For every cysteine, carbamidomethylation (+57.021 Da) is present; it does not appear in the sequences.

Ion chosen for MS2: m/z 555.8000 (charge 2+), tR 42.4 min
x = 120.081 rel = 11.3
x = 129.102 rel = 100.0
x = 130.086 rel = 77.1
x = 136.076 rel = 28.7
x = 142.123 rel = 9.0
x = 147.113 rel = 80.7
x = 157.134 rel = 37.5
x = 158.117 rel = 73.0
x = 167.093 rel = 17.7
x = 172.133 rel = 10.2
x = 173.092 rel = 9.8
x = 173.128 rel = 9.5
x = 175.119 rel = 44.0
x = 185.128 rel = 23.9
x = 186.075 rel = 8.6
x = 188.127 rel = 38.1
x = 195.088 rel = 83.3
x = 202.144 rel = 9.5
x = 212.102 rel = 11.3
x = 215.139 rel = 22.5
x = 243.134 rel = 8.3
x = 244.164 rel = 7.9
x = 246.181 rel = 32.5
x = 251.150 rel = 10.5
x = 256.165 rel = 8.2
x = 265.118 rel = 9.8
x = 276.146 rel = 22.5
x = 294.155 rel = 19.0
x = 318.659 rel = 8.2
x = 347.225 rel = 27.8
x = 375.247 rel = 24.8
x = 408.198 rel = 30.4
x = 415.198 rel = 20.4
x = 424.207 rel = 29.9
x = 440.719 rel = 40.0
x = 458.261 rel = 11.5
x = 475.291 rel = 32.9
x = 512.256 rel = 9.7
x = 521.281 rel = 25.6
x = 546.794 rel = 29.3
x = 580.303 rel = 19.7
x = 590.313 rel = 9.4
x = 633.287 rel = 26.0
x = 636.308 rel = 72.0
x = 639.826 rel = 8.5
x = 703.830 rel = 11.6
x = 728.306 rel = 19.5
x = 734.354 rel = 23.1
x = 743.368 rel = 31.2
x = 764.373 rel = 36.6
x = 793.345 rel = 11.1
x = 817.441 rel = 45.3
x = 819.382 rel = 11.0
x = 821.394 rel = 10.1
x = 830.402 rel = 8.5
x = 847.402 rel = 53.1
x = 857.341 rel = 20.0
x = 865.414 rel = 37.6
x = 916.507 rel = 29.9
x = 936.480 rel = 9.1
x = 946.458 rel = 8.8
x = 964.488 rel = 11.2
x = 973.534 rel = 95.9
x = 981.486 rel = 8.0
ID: HGVNLDQTVK
Chance of being right: 0.90
Modified residues: none
Formula: C47H79N15O16
Precursor error: +2.3 ppm
Share of listed intensity explained: 59%
From protein: UPF0538 protein C2orf76 (C2orf76, Q3KRA6)
Species: Homo sapiens
Measured neutral mass: 1109.585 Da
Residues whose order the peaks leave open: none
Matched peaks:
* 129.102 = y(1)-H2O
* 973.534 = y(9)
* 195.088 = b(2)
* 147.113 = y(1)
* 130.086 = y(1)-NH3
* 636.308 = b(6)
* 847.402 = b(8)-H2O
* 817.441 = y(7)
* 865.414 = b(8)
* 764.373 = b(7)
* 475.291 = y(4)
* 246.181 = y(2)
* 408.198 = b(4)
* 424.207 = b(8)-H2O++
* 916.507 = y(8)
* 546.794 = precursor-H2O++
* 347.225 = y(3)
* 521.281 = b(5)
* 276.146 = b(3)-H2O
* 294.155 = b(3)
* 167.093 = a(2)
* 458.261 = y(4)-NH3
* 964.488 = b(9)
* 590.313 = y(5)
* 318.659 = b(6)++

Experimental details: The sample analysed here came from Homo sapiens. Recorded for this sample: run type: fraction series; strain: HEK293; material: cells; dose: 250 µg peptide; fraction: 05. Fragment ions were generated by HCD.